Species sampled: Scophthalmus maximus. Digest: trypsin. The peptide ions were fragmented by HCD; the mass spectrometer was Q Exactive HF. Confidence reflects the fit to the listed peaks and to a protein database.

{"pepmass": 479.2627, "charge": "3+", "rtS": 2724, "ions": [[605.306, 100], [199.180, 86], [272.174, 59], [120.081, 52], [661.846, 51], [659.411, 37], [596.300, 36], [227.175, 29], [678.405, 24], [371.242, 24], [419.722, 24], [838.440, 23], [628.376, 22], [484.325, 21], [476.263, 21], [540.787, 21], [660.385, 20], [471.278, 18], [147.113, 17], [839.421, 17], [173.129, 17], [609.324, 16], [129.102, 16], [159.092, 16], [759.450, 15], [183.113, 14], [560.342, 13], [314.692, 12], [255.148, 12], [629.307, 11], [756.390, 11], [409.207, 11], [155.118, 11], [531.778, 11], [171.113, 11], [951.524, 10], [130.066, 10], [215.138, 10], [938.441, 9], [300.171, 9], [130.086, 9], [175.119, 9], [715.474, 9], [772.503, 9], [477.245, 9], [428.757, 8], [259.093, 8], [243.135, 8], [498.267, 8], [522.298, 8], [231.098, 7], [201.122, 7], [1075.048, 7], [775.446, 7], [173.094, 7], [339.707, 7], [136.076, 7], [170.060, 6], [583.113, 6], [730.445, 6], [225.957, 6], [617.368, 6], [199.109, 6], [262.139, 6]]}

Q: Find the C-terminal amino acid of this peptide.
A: Arginine, i.e. R.

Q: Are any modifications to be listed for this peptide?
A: Yes, this peptide carries carbamidomethylation on C6 and carbamidomethylation on H7.

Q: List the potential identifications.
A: LLEEIC(cam)H(cam)IVPR - highly likely

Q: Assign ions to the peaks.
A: 175.119 -> y1, 199.180 -> a2, 215.138 -> internal LE-CO, 227.175 -> b2, 231.098 -> internal EE-CO, 243.135 -> internal LE, 255.148 -> y2-NH3, 259.093 -> internal EE, 272.174 -> y2, 339.707 -> y5^2+, 371.242 -> y3, 419.722 -> y6^2+, 476.263 -> y7^2+, 484.325 -> y4, 531.778 -> y8-H2O^2+, 540.787 -> y8^2+, 596.300 -> y9-H2O^2+, 605.306 -> y9^2+, 661.846 -> y10^2+, 678.405 -> y5, 838.440 -> y6, 951.524 -> y7

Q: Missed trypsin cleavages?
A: None present.

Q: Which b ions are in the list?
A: b2.

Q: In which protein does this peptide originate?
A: Putative prosaposin-like isoform 2 (SMAX5B_003661, A0A2U9CF06), residues 172 to 182; it is shared, with other genes numbering 1.